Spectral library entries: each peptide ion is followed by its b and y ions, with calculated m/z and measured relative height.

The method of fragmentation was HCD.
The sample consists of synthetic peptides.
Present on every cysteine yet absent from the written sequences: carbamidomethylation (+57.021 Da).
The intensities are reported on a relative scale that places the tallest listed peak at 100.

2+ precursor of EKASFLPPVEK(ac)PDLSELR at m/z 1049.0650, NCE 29
258.145 7 b2
288.203 4 y2
329.182 4 b3
416.214 2 b4
563.282 5 b5
617.362 13 y5
676.366 26 b6
711.385 42 y12 2+
773.419 1 b7
829.441 8 y7
999.547 7 y8
1128.589 2 y9
1268.688 2 b11
1324.711 11 y11
1421.763 100 y12
1534.848 8 y13

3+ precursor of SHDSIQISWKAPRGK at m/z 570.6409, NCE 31
147.113 22 y1
204.134 3 y2
225.098 63 b2
328.714 8 y6 2+
334.654 7 b6 2+
340.125 12 b3
391.196 3 b7 2+
421.753 8 y7 2+
427.157 5 b4
434.712 4 b8 2+
457.288 16 y4
465.269 14 y8 2+
540.241 7 b5
585.841 9 y10 2+
627.317 3 b11 2+
642.383 5 y11 2+
656.420 25 y6
668.300 22 b6
685.899 24 y12 2+
743.412 100 y13 2+
781.384 8 b7
782.405 8 b14 2+
842.500 12 y7
868.416 8 b8
929.532 18 y8
1042.616 4 y9

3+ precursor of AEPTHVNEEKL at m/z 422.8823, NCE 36
132.102 28 y1
201.087 100 b2
260.197 66 y2
318.161 45 b6 2+
389.239 15 y3
434.730 28 y7 2+
485.254 9 y8 2+
518.282 11 y4
533.780 6 y9 2+
632.325 43 y5
731.393 30 y6
868.452 28 y7
969.500 13 y8

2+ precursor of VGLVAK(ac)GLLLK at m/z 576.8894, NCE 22
147.113 26 y1
157.097 5 b2
260.197 31 y2
270.181 45 b3
369.250 33 b4
373.281 25 y3
440.287 15 b5
442.302 18 y8 2+
486.365 4 y4
498.844 31 y9 2+
527.355 8 y10 2+
543.386 42 y5
610.392 27 b6
667.414 2 b7
713.492 34 y6
780.498 17 b8
784.529 100 y7
883.598 51 y8
893.582 29 b9
996.682 5 y9
1006.666 24 b10
1053.703 13 y10

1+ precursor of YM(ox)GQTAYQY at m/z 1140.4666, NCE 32
182.081 3 y1
310.140 19 y2
311.106 100 b2
368.127 37 b3
473.203 15 y3
496.186 36 b4
597.234 16 b5
668.271 27 b6
831.334 8 b7

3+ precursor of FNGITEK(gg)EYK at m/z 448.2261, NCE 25
147.113 41 y1
262.119 50 b2
310.176 58 y2
319.140 24 b3
341.182 11 y4 2+
439.219 33 y3
456.227 51 y6 2+
512.769 23 y7 2+
533.272 25 b5
541.280 59 y8 2+
598.301 32 y9 2+
681.357 52 y4
810.399 35 y5
911.447 100 y6
1024.531 8 y7